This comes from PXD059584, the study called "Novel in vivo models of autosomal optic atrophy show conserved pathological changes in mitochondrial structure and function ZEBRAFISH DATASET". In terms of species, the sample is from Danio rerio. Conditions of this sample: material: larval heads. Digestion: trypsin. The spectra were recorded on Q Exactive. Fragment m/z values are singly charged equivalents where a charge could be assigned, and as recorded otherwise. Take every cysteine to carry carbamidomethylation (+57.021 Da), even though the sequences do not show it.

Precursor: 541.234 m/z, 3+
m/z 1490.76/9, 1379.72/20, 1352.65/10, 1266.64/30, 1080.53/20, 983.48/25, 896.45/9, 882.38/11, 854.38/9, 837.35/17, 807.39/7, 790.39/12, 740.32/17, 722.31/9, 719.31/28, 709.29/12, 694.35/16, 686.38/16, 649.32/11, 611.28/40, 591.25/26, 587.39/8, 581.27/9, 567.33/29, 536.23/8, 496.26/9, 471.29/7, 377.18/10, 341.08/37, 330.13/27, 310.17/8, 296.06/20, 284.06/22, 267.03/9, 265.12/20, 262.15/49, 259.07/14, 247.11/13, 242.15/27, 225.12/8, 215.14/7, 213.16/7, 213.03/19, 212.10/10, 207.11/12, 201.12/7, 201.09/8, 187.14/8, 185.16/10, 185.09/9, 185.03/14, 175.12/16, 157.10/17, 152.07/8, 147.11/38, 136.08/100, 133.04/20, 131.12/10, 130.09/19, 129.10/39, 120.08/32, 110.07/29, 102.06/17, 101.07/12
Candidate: GDRFDQYESFDSR, very strong, 99%
Chemical formula: C69H96N20O26 | Explained intensity: 32% | Backbone bonds with an ion: 7 of 12 | Protein match: A kinase (PRKA) anchor protein 8-like (akap8l, A0A0H2UKW6) | Taxon: Danio rerio | Neutral mass: 1620.680 Da | Order not shown by the fragments: G1-D5, S9-F10
Peak assignments: [(175.12, "y1"), (262.15, "y2"), (377.18, "y3"), (611.28, "y5"), (740.32, "y6"), (591.25, "b5"), (719.31, "b6"), (882.38, "b7"), (722.31, "y6-18"), (854.38, "a7"), (101.07, "Imm-Q"), (102.06, "Imm-E"), (120.08, "Imm-F"), (136.08, "Imm-Y")]